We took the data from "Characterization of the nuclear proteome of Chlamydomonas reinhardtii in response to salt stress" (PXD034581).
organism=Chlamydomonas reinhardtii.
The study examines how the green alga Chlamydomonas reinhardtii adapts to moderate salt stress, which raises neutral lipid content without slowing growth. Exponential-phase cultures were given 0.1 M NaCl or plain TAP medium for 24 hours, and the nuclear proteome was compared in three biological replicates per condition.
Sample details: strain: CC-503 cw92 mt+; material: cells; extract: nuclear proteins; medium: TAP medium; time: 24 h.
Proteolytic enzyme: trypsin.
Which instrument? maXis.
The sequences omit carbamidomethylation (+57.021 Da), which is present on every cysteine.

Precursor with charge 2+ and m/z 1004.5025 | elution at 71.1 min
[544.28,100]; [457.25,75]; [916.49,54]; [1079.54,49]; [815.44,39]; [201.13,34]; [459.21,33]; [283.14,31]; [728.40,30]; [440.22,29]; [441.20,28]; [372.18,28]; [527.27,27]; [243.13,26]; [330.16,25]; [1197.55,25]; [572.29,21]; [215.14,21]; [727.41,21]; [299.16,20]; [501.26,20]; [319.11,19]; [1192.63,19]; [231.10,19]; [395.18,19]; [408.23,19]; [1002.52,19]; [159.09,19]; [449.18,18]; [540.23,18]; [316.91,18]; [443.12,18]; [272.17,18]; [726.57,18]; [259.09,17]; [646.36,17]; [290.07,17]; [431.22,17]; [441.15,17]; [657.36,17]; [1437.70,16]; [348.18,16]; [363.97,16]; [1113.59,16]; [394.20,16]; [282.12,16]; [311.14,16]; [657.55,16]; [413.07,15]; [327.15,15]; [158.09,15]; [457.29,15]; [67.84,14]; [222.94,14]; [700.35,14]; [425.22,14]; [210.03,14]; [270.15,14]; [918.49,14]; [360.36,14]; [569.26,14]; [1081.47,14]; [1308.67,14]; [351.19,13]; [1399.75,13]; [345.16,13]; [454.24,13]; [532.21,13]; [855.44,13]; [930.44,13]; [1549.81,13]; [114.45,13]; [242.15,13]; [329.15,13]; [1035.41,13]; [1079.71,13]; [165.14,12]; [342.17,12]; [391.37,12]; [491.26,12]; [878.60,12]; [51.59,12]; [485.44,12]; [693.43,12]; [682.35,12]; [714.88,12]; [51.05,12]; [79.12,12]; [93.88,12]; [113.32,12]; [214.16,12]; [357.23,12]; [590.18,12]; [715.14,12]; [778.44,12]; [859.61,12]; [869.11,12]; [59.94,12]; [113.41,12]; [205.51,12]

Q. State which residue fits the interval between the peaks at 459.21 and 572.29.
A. The gap comes to 113.08. The residue that fits is leucine or isoleucine (L/I), residue mass 113.08.

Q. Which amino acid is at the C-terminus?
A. That is arginine (R).

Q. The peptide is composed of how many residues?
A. Residues: 19.

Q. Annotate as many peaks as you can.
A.
y5+	457.25
y6+ +S	544.28
y7+ +L	657.36
y8+ +A	728.40
y9+ +S	815.44
y9++	408.23
y10+ +T	916.49
y11+ +Y	1079.54
y12+ +L	1192.63
y15+ +LED	1549.81
b3+ +SLE	330.16
b4+ +E	459.21
b5+ +L	572.29
y1-NH3+	158.09
y5-NH3+	440.22
y6-NH3+	527.27
b4-H2O+	441.20
int(PGGA)	283.14
int(LEE)	372.18

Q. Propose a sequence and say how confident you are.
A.
  SLEELEDLYTSALSPGGAR [0.90]